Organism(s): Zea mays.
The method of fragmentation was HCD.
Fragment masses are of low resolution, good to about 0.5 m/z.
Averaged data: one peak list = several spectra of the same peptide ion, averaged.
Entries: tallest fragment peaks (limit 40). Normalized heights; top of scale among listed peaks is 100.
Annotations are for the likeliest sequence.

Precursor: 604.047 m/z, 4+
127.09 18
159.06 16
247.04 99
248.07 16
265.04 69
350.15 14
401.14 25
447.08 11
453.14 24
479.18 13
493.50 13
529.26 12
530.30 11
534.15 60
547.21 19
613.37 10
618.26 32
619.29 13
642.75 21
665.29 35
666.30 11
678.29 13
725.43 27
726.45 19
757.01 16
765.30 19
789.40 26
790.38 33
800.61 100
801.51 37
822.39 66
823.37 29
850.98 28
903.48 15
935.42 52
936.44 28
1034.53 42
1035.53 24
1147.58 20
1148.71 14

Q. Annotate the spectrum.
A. 547.21 y4, 618.26 y5 +A, 765.30 y6 +F, 822.39 y7 +G, 935.42 y8 +L, 1034.53 y9 +V, 1147.58 y10 +L, 642.75 y11 2+ +H, 757.01 y13 2+ +VE, 800.61 y14 2+ +S, 350.15 b3 +EYG, 401.14 y3-NH3, 529.26 y4-H2O, 447.08 b4-H2O, 265.04 a2, 534.15 b5-H2O or y14 3+, 619.29 y5 13C, 823.37 y7 13C, 936.44 y8 13C, 1035.53 y9 13C, 1148.71 y10 13C

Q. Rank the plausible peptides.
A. EYGDSYVSVEHLVLGFAEDKR [99%]

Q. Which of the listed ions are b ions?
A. b3.